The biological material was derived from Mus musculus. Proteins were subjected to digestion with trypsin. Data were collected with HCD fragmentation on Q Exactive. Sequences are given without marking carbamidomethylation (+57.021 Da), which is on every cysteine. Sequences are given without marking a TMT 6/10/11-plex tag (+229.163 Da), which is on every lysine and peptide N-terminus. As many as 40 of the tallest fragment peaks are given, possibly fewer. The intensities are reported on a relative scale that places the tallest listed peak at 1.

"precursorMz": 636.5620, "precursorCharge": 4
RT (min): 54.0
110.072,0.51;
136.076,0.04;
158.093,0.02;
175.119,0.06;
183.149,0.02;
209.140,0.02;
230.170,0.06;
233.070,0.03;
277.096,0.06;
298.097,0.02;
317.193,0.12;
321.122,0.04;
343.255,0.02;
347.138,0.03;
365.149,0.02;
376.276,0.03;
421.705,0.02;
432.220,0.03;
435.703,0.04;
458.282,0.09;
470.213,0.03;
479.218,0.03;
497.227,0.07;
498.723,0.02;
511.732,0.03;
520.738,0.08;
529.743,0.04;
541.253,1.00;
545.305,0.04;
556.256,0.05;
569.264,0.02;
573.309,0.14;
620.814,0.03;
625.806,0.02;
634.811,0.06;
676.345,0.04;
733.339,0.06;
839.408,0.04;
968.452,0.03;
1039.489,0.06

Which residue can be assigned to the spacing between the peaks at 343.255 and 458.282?
The match is aspartate (D): gap 115.027, residue mass 115.027.

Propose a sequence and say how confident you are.
LDN(deam)CHSTPLHVAEYMLDAAR - 0.99

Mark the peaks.
110.072 immonium H | 136.076 immonium Y | 158.093 y1-NH3 | 175.119 y1 | 230.170 tag ion | 298.097 int. CH | 317.193 y3 | 343.255 b1 | 432.220 y4 | 435.703 b5++ | 458.282 b2 | 470.213 b6-H2O++ | 479.218 b6++ | 511.732 y9-NH3++ | 520.738 b7-H2O++ | 529.743 b7++ | 545.305 y5 | 569.264 b8-H2O++ | 573.309 b3 | 625.806 b9-H2O++ | 634.811 b9++ | 676.345 y6 | 733.339 b4 | 839.408 y7 | 968.452 y8 | 1039.489 y9

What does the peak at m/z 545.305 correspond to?
Assignment for m/z 545.305: y5, i.e. the last 5 residues (LDAAR), charge 1+.

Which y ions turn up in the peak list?
y1, y3, y4, y5, y6, y7, y8 and y9.